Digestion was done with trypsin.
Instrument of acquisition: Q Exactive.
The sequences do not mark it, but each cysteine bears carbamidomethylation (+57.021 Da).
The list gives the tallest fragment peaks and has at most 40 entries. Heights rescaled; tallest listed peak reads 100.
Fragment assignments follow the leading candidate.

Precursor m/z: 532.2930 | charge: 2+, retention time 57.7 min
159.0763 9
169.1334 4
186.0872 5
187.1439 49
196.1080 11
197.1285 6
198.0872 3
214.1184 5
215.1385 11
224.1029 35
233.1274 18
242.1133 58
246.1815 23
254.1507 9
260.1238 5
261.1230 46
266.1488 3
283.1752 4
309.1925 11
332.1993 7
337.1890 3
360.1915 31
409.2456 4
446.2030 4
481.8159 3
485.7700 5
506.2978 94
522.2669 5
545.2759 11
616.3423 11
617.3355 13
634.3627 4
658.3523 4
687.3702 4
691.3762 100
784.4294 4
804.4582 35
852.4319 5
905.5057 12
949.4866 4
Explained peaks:
246.1815 → y2
409.2456 → y3
506.2978 → y4
634.3627 → y5
691.3762 → y6
804.4582 → y7
905.5057 → y8
159.0763 → b2
260.1238 → b3
617.3355 → y5-NH3
242.1133 → b3-H2O
186.0872 → int GQ
187.1439 → int TL-CO
197.1285 → int TL-H2O
215.1385 → int TL
233.1274 → int PY-CO
261.1230 → int PY
360.1915 → int PYV
446.2030 → int GQPY
Candidates:
* GTTLGQPYVK (confidence 99%)
PTMs: none | Formula: C48H78N12O15 | Calculated monoisotopic mass: 1062.5710 Da | Error: +0.5 ppm | Explained intensity: 77% | Bonds covered: 7 of 9 | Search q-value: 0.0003 | Residues whose order the peaks leave open: G1-T2, V9-K10